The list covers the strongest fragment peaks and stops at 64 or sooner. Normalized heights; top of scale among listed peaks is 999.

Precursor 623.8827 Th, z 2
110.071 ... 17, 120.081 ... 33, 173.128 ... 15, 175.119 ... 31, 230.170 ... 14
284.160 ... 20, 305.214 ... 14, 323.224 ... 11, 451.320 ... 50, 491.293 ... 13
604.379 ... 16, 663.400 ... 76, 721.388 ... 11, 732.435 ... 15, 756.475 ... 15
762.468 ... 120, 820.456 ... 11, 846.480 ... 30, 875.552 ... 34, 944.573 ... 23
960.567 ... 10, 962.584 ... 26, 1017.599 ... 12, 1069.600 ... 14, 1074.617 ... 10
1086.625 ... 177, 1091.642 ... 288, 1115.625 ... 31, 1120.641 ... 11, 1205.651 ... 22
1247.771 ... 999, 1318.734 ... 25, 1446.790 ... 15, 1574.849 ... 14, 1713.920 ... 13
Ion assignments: y1 (175.119), tag ion (305.214), b1 (491.293), b2 (604.379), b3 (732.435), y6 (756.475), b4 (846.480)
Proposed sequence: (+304.21)-WIQNIIR
How sure: 90%
Molecular formula: C52[13C]7H96N14[15N]2O13
Error: -0.8 ppm
Matched intensity: 6%
Protein match: Kallikrein i (Klk6, A0A1R3UDT9)
Residues the ladder does not order: none

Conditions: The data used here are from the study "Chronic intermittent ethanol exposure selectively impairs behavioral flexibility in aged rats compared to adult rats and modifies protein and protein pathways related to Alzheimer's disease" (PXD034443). Species: Rattus norvegicus. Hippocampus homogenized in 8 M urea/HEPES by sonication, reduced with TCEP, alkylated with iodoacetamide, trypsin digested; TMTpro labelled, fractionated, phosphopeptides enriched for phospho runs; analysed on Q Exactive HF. Conditions of this sample: material: hippocampus; time: young adult (8 weeks old at start); tmt mix: ethanol gavage and water gavage rats; fraction: 20. Digestion of the proteins employed trypsin. Measurements were performed with Q Exactive HF as the instrument.